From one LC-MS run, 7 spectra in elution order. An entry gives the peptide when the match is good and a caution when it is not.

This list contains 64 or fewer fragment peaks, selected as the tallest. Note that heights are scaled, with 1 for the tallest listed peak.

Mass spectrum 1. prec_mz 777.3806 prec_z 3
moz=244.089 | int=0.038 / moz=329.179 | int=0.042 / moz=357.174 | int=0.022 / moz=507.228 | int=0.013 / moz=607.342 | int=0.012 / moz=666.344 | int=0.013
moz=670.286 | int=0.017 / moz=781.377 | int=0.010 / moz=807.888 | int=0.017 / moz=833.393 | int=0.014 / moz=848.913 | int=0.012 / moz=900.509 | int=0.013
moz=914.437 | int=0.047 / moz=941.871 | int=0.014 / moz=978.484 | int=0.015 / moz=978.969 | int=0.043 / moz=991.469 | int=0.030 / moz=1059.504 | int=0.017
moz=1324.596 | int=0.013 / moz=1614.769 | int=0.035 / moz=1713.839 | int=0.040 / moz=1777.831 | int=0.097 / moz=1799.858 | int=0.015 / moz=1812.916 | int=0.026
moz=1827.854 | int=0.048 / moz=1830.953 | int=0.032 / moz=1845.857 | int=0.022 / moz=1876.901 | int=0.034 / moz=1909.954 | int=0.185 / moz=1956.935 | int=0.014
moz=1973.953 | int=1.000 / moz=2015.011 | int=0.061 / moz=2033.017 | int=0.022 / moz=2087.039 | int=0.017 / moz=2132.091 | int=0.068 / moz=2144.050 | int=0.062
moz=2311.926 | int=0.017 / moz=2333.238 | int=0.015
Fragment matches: 1973.953: y15+ | 1909.954: y15-CH4SO+ | 1777.831: y13+ | 2144.050: y17+ | 978.969: y15-NH3++ | 329.179: a4+ | 1713.839: y13-CH4SO+ | 244.089: b3+ | 1614.769: y12+ | 1876.901: y14+ | 357.174: b4+ | 807.888: y12++ | 670.286: int(PVYM[Oxidation]Y) | 2087.039: y16+ | 978.484: y15-H2O++ | 1956.935: y15-NH3+ | 900.509: y7+ | 507.228: int(PVYM[Oxidation]) | 607.342: y5+
Top hit: DAGLPVYM[Oxidation]YEFQHRPSIYK (0.90)
Modified residues: oxidation on M8
Mass error: -0.1 ppm
Bond coverage: 8 of 18

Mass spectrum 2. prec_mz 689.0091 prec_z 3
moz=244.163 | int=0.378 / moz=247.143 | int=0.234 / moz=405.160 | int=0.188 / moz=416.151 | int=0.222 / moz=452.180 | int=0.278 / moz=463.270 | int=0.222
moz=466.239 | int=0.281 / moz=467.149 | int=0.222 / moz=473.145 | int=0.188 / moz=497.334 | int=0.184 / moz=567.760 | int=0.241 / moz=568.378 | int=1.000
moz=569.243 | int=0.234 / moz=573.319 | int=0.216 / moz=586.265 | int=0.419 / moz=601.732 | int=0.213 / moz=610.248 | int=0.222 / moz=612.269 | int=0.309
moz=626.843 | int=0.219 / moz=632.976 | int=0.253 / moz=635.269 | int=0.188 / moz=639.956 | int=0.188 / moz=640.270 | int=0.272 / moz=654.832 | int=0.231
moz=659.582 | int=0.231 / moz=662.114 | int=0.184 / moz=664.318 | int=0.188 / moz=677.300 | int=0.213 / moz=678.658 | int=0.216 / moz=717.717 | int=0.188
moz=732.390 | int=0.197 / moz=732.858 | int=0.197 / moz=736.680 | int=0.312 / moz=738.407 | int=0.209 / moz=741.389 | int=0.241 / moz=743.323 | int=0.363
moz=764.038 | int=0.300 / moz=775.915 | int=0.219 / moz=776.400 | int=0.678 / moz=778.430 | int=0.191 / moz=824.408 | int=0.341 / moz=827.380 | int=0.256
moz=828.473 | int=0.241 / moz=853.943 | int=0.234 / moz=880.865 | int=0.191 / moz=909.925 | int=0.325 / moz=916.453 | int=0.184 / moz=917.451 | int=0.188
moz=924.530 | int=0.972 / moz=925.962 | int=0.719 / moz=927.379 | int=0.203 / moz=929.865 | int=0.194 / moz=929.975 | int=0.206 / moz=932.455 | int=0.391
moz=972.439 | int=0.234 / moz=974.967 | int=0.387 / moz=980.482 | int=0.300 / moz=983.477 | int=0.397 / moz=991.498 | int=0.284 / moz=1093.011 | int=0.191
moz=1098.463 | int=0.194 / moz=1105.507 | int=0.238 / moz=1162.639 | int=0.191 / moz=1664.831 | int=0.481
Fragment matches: 568.378: y5+ | 924.530: y9+ | 925.962: y16++ | 1664.831: y15+ | 586.265: b5+ | 983.477: y17++ | 974.967: y17-NH3++ | 244.163: y2+ | 824.408: y15-NH3++ | 569.243: b5-NH3+ | 775.915: y14++ | 573.319: y11-NH3++ | 1162.639: y11+ | 917.451: y16-NH3++
Top hit: VDWNAWMHTPGMAPVKPK (0.99)
Modified residues: none
Mass error: -0.9 ppm
Bond coverage: 9 of 17

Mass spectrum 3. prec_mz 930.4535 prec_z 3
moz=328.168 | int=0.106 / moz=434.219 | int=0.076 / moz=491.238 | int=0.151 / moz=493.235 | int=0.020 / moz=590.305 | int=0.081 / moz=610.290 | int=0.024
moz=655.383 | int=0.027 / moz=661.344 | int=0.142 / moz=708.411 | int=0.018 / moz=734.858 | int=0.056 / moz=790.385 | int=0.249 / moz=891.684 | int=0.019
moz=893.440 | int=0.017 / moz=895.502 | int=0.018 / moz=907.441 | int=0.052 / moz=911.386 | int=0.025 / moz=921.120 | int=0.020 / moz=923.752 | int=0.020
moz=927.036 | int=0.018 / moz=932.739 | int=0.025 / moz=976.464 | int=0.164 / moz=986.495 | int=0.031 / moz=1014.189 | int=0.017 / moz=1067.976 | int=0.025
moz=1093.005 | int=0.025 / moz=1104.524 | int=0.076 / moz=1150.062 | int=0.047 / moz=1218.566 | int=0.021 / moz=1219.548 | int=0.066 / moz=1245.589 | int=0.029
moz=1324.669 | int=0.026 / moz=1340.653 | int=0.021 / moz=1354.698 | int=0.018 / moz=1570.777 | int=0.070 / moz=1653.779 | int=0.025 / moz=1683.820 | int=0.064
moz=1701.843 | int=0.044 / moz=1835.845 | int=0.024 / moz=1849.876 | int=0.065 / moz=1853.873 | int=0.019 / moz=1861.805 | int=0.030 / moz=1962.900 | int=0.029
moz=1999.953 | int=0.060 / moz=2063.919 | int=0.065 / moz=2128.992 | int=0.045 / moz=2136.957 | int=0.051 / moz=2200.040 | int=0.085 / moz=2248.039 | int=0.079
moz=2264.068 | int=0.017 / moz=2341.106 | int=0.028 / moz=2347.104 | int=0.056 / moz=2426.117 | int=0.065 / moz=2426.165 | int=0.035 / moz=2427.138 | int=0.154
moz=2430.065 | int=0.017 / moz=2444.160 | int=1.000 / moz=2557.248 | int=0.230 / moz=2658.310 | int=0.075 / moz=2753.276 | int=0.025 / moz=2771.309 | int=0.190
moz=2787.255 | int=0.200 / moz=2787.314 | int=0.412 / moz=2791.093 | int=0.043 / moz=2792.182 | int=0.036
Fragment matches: 790.385: y7+ | 976.464: y8+ | 491.238: y4+ | 661.344: y6+ | 328.168: b3-H2O+ | 590.305: y5+ | 1104.524: y9+ | 434.219: y3+ | 1570.777: b14+ | 2426.165: y21-NH3+ | 655.383: b6+ | 1218.566: y10+ | 708.411: b7-H2O+
Top hit: MTLPVIATHYLDNTNQWEAVGMQR via the M+1 peak (0.90)
Modified residues: none
Bond coverage: 9 of 23

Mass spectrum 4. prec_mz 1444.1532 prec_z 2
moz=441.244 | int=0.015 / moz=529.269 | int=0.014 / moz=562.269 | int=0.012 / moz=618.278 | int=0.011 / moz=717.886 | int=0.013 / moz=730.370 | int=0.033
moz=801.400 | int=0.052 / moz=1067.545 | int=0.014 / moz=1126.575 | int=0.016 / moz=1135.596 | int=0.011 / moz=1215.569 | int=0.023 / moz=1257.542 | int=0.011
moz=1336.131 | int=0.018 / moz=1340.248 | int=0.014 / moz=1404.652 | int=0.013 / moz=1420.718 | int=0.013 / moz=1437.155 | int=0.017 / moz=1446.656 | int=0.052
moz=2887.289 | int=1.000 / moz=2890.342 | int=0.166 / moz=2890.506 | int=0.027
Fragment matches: 2887.289: precursor+ | 801.400: y8+ | 730.370: y7+ | 1215.569: y12+ | 562.269: y5+
Top hit: MAEIVLDFQSFDM[Oxidation]EPDTTAPAGAVC[Carbamidomethyl]R (0.40); alternatively M[Oxidation]AEIVLDFQSFDMEPDTTAPAGAVC[Carbamidomethyl]R (0.15)

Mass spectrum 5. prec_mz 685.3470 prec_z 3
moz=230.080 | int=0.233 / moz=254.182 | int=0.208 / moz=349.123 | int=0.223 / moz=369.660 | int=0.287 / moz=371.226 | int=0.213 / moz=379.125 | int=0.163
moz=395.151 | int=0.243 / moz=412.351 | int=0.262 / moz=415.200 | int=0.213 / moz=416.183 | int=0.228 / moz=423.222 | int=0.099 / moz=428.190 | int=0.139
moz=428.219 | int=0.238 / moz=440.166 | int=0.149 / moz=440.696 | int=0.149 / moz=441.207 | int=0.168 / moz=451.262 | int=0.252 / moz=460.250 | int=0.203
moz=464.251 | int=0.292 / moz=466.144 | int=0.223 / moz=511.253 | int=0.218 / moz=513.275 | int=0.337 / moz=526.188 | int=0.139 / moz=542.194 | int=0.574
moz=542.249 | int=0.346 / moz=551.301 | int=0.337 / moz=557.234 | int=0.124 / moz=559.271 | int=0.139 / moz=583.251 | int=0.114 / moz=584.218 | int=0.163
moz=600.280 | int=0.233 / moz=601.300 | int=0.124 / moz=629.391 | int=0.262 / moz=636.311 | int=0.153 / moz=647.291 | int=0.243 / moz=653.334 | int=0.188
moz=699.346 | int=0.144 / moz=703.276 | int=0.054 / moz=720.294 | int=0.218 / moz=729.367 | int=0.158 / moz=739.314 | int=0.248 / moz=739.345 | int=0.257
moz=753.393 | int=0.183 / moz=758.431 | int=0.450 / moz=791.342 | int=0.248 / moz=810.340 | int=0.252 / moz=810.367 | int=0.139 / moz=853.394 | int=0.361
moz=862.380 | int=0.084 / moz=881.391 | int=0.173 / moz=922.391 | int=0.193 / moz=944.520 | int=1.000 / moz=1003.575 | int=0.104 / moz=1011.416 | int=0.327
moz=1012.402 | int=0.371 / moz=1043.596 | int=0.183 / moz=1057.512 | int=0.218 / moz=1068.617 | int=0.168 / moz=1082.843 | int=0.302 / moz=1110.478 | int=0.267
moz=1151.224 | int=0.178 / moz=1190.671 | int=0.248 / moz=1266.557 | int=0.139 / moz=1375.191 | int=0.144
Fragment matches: 944.520: y8+ | 542.194: b5+ | 758.431: y7+ | 1011.416: b10+ | 464.251: y8-NH3++ | 1110.478: b11+ | 629.391: y6+ | 791.342: b8-H2O+ | 720.294: b7-H2O+ | 1043.596: y9+ | 379.125: int(M[Oxidation]SSG) | 862.380: b9-H2O+
Top hit: YM[Oxidation]SSGPVAAMVWEGLNVVK (0.85)
Modified residues: oxidation on M2
Mass error: +8.7 ppm
Bond coverage: 5 of 18

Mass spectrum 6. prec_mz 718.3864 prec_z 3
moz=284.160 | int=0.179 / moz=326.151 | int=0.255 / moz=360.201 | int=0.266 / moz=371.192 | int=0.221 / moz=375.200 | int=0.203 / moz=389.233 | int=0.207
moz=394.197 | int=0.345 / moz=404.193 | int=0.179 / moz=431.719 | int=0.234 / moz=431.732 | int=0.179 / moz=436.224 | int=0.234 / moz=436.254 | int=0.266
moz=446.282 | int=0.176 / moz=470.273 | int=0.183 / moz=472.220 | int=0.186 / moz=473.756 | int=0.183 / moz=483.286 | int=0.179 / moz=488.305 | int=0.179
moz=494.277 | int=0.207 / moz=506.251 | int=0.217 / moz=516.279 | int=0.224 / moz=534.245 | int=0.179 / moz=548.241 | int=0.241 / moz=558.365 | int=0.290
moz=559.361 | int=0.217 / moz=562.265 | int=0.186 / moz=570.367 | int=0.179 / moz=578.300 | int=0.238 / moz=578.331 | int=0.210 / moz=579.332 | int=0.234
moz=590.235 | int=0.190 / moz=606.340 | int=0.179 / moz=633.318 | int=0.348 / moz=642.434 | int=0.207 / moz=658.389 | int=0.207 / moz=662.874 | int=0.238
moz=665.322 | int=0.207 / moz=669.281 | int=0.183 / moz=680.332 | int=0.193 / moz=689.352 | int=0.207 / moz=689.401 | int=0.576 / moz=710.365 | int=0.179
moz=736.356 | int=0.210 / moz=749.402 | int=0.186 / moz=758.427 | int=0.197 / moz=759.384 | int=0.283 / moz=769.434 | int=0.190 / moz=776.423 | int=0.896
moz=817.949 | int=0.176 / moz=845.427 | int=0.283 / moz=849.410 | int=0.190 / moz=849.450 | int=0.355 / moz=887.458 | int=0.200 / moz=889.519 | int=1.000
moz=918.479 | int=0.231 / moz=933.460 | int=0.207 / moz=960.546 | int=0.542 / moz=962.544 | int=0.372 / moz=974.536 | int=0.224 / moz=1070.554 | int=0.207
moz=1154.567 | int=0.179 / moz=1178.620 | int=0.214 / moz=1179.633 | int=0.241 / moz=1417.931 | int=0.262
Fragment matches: 889.519: y9+ | 776.423: y8+ | 689.401: y7+ | 960.546: y10+ | 558.365: y6+ | 845.427: b8-NH3+ | 436.254: y9-H2O++ | 1179.633: y12+ M+1 | 1178.620: y12+ | 375.200: b3+ | 758.427: y8-H2O+ | 284.160: int(SPV)
Top hit: NIFFSPVGISMALSMLAVGAK (0.80); alternatively NIFFSPVGIAM[Oxidation]ALSMLAVGAK (0.10)

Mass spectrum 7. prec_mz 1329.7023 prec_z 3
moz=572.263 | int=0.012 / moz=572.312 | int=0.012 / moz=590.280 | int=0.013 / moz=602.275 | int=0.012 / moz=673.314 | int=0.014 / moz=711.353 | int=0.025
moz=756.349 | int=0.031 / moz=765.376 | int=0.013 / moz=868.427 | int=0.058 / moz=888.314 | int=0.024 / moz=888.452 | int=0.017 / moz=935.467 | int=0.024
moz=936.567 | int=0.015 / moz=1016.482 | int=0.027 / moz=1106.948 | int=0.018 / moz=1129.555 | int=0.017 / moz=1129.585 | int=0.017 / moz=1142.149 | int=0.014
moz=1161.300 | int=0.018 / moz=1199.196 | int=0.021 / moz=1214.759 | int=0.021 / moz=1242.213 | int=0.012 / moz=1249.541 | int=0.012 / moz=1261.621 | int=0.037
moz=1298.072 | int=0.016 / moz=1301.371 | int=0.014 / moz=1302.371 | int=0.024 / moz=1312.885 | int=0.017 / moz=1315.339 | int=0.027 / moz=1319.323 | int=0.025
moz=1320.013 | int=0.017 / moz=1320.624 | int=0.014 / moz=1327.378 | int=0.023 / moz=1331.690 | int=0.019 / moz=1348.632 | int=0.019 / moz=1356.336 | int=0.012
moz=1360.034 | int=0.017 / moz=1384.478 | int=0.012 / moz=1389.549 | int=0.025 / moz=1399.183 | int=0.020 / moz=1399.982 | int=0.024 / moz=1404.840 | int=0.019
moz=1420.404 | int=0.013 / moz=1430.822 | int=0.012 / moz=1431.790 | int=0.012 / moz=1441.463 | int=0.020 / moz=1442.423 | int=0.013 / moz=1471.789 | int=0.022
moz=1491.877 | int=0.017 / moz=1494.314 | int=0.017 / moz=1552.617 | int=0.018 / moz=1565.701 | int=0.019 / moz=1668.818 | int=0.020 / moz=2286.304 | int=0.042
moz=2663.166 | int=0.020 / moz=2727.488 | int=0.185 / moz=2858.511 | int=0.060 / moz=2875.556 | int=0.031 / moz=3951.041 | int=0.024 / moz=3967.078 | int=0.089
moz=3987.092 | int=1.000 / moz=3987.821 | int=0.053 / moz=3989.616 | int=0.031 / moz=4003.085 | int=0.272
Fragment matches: 3987.092: precursor+ | 2727.488: y24+ | 2858.511: y25+ | 756.349: b9-H2O+ | 1016.482: b11+ | 1129.585: b12+ | 673.314: b8+ | 1142.149: y20++ | 1242.213: y22++ | 572.263: b7+
Top hit: GTEAAAATTIEIMPM[Oxidation]SLPDTVILNRPFLVLIVEDTTK (0.55)

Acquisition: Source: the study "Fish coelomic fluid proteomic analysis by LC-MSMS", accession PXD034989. The protease here was trypsin. MS/MS acquired on timsTOF Pro.